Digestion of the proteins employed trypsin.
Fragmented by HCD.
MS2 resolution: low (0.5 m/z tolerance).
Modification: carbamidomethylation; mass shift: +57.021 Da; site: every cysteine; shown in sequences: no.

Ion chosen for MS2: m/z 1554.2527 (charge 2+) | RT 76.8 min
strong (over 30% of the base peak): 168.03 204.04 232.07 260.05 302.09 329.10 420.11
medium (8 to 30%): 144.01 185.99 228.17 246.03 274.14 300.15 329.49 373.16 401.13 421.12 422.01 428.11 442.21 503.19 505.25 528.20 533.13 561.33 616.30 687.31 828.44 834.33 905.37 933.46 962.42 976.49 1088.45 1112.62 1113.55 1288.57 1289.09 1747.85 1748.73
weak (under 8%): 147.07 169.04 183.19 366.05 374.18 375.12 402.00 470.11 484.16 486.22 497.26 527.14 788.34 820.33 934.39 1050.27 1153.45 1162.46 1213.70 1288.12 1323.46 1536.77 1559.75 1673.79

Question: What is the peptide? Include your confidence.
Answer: CVCLPGFVPSDKPNYCTPLNTALNLEK (prob. 99%)

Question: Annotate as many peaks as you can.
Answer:
420.11	b3
260.05	b2
232.07	a2
1112.62	y10
533.13	b4
1747.85	y15
933.46	b8
421.12	b3 isotope
834.33	b7
1113.55	y10 isotope
503.19	y4
1288.57	y23 2+
616.30	y5
1748.73	y15 isotope
687.31	b6 or y6
905.37	a8
505.25	a4
486.22	y4-NH3
1536.77	y13
147.07	y1
1213.70	y11
788.34	y7
934.39	b8 isotope

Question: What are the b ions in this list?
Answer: b2, b3, b4, b7 and b8.

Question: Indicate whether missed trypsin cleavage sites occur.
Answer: Missed cleavages: none.

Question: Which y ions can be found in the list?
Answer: y1, y4, y5, y7, y10, y11, y13, y15 and y23.

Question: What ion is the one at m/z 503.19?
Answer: mz=503.19; ion=y4; description=the last 4 residues (NLEK), charge 1+